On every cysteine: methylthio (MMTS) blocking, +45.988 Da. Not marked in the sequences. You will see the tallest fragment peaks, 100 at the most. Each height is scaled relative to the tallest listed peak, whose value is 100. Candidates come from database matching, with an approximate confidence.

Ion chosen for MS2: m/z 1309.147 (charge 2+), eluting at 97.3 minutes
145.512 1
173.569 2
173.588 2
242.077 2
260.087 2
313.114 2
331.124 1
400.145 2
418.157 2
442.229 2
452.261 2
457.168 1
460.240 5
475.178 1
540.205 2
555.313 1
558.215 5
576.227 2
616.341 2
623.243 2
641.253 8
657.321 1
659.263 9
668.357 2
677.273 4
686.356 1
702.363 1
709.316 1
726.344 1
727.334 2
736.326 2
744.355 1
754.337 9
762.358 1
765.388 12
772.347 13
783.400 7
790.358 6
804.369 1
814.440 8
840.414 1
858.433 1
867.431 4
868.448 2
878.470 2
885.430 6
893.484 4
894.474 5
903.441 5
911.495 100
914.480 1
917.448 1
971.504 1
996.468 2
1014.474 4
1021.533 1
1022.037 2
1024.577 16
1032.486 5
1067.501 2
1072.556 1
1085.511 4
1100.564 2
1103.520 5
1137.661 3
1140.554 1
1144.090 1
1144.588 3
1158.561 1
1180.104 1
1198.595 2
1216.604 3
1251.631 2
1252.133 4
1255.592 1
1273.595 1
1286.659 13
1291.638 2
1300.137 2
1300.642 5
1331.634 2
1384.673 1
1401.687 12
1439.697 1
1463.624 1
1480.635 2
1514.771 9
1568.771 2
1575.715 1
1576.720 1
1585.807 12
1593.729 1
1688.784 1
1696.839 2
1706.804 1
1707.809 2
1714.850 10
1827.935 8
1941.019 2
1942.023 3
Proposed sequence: DGSASGTTLLEALDCILPPTRPTDK (99%)
Modified residues: only the fixed ones
Monoisotopic mass: 2616.2775 Da
Explained intensity: 79%
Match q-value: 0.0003
Protein match: Elongation factor 1-alpha 1 (Eef1a1, P10126)
Position in protein: 220-244
Organism: Mus musculus
Observed mass: 2616.279 Da
Order not fixed by the main ion series: G2-S3, P19-T20, P22-K25
Annotation: 911.495 is y8; 1024.577 is y9; 1286.659 is y11; 772.347 is b9-H2O; 1585.807 is y14; 1401.687 is y12; 1714.850 is y15; 1514.771 is y13; 659.263 is b8-H2O; 814.440 is y7; 1827.935 is y16; 885.430 is b10-H2O; 790.358 is b9; 1300.642 is parent-NH3 2+; 903.441 is b10; 1103.520 is b12; 894.474 is y8-NH3; 1032.486 is b11; 558.215 is b7-H2O; 460.240 is y4; 1014.474 is b11-H2O; 1085.511 is b12-H2O; 893.484 is y8-H2O; 677.273 is b8; 1252.133 is y24 2+ M+1; 1137.661 is y10; 1144.588 is y21 2+ M+1; 1942.023 is y17 M+1; 1216.604 is b13; 452.261 is internal PPTR; 616.341 is y5; 1941.019 is y17; 576.227 is b7; 242.077 is b3-H2O; 1331.634 is b14; 313.114 is b4-H2O; 418.157 is b5; 1251.631 is y24 2+; 442.229 is y4-H2O; 260.087 is b3; 1300.137 is parent-H2O 2+; 1568.771 is y14-NH3; 400.145 is b5-H2O; 1480.635 is b15; 1022.037 is y18 2+ M+1; 1707.809 is b17 M+1; 1696.839 is y15-H2O; 1100.564 is y20 2+; 1198.595 is b13-H2O; 1144.090 is y21 2+; 457.168 is b6-H2O; 475.178 is b6; 1706.804 is b17; 331.124 is b4; 1688.784 is b17-H2O; 1576.720 is b16-H2O M+1; 762.358 is a9; 1575.715 is b16-H2O; 1021.533 is y18 2+

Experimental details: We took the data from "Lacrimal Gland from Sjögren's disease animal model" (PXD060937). The biological material was derived from Mus musculus. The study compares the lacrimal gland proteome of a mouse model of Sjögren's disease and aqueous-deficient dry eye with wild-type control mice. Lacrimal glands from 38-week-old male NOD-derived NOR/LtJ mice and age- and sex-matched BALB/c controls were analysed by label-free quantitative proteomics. Sample details: material: lacrimal gland; strain: NOR/LtJ (NOD-derived); health: Sjögren's disease model (dry eye); time: 38 weeks of age; extract: urea lysate, S-Trap tryptic digest. The digesting enzyme was trypsin. The instrument was Orbitrap Fusion ETD, and the fragmentation method was HCD.